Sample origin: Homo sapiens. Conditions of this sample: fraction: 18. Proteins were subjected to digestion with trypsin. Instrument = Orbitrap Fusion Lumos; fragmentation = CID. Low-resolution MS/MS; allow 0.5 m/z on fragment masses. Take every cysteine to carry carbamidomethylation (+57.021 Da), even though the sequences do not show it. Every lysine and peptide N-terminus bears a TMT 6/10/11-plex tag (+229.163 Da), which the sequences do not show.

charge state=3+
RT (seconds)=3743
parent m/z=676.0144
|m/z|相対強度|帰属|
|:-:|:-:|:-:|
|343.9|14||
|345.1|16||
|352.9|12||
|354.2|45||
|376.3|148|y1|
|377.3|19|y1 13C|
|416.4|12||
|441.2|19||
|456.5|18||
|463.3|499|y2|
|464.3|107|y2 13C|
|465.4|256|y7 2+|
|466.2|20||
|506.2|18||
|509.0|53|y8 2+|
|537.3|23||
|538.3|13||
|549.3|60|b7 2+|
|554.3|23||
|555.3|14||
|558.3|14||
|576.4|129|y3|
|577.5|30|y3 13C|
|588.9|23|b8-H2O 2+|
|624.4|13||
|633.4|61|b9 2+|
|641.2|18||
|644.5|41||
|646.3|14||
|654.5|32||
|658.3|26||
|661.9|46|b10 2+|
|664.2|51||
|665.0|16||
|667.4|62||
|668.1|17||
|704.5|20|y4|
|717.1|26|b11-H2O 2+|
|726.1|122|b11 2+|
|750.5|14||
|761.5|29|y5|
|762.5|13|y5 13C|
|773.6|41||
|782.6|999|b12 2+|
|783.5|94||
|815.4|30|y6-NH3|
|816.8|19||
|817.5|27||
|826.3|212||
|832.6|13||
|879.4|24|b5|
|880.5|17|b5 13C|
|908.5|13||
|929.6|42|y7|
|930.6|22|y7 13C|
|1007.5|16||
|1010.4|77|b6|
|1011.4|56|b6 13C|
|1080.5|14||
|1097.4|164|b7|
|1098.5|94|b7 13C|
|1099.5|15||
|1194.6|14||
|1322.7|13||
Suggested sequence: QNYDEMSPAGQISK (confident, 99%)
Modified residues: only the fixed ones; Calculated mass: 2025.0243 Da; Error: -1.4 ppm; Matched intensity: 75%; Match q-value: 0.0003; From protein: Golgin subfamily B member 1 (GOLGB1, Q14789); Protein positions: 961-974; Organism: Homo sapiens; Neutral mass: 2025.021 Da; Order not shown by the fragments: Q1-E5, P8-A9